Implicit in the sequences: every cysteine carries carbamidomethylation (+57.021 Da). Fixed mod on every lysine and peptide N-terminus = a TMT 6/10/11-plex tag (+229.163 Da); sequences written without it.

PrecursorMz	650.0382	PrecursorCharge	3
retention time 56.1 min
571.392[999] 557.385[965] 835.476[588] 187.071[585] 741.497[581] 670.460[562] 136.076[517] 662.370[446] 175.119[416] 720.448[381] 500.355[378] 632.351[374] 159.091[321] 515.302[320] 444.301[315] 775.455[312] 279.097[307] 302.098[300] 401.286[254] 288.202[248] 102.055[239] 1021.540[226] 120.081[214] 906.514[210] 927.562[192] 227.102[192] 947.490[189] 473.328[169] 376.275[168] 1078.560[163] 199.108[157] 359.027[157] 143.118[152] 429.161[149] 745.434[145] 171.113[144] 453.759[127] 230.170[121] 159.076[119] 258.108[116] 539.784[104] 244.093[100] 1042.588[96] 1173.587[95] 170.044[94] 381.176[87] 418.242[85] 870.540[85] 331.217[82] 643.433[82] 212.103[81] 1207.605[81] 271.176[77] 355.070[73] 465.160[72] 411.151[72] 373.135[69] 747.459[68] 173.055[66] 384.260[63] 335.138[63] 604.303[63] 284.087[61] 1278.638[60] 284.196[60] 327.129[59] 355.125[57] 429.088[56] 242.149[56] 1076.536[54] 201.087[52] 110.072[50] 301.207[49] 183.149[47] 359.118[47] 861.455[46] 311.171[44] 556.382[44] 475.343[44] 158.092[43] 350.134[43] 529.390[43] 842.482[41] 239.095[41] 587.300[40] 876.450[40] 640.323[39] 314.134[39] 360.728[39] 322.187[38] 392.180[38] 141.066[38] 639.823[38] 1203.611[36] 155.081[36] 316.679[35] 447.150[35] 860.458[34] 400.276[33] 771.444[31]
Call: TLLYDADGEAVAVLLR [very high]
PTMs: only the fixed ones
Elemental formula: C85[13C]4H147N20[15N]O27
Monoisotopic mass: 1947.0880 Da
Error: +2.5 ppm
Share of listed intensity explained: 65%
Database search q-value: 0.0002
Protein's organism: Oceanidesulfovibrio marinus
Precursor neutral mass: 1947.093 Da
Residues the ladder does not order: none
Peaks accounted for: 175.119 [y1]; 288.202 [y2]; 401.286 [y3]; 500.355 [y4]; 571.392 [y5]; 670.460 [y6]; 741.497 [y7]; 870.540 [y8]; 927.562 [y9]; 1042.588 [y10]; 331.217 [b1]; 444.301 [b2]; 557.385 [b3]; 720.448 [b4]; 835.476 [b5]; 906.514 [b6]; 1021.540 [b7]; 1078.560 [b8]; 1207.605 [b9]; 1278.638 [b10]; 158.092 [y1-NH3]; 271.176 [y2-NH3]; 384.260 [y3-NH3]; 529.390 [a3]; 143.118 [internal AV-CO]; 159.076 [internal DA-CO]; 171.113 [internal AV]; 173.055 [internal DG]; 187.071 [internal DA]; 201.087 [internal EA]; 242.149 [internal AVA]; 244.093 [internal ADG]; 258.108 [internal GEA]; 279.097 [internal YD]; 284.196 [internal AVL]; 302.098 [internal DAD]; 350.134 [internal YDA]; 359.118 [internal DADG]; 373.135 [internal ADGE]; 392.180 [internal LYD]; 465.160 [internal YDAD]; 102.055 [Imm-E]; 136.076 [Imm-Y]; 230.170 [intact tag]

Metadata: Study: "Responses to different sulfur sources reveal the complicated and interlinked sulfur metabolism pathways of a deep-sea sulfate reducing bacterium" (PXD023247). Sample species: Oceanidesulfovibrio marinus. The enzyme used for digestion was trypsin. Mass spectrometer: Q Exactive Plus. Fragmentation method: HCD.